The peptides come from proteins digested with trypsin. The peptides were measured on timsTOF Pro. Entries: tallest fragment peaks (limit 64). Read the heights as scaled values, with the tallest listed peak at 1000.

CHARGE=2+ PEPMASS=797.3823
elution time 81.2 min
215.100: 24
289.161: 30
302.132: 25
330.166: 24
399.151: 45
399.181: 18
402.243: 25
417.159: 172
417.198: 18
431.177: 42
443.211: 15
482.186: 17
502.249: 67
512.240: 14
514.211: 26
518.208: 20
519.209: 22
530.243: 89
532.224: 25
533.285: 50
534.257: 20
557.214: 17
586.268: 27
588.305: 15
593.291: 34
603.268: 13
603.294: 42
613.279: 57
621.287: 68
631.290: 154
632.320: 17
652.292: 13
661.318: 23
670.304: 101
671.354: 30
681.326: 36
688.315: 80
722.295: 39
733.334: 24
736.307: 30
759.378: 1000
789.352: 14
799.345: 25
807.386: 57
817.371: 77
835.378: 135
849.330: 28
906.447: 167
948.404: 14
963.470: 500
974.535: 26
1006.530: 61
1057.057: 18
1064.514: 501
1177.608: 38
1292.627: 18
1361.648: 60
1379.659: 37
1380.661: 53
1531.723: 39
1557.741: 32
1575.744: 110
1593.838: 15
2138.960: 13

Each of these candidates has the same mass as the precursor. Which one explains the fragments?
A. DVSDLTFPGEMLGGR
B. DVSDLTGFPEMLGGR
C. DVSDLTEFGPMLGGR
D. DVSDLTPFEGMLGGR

B, DVSDLTGFPEMLGGR.

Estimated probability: 99%
Peak labels:
- 289.161: y3
- 402.243: y4
- 533.285: y5
- 759.378: y7
- 906.447: y8
- 963.470: y9
- 1064.514: y10
- 1177.608: y11
- 1292.627: y12
- 1379.659: y13
- 215.100: b2
- 302.132: b3
- 417.159: b4
- 530.243: b5
- 631.290: b6
- 688.315: b7
- 835.378: b8
- 1361.648: y13-H2O
- 681.326: y13-H2O 2+
- 399.151: b4-H2O
- 512.240: b5-H2O
- 613.279: b6-H2O
- 670.304: b7-H2O
- 817.371: b8-H2O
- 502.249: a5
- 603.294: a6
- 807.386: a8
- 330.166: DLT internal
- 417.198: SDLT internal
- 1380.661: y13 M+1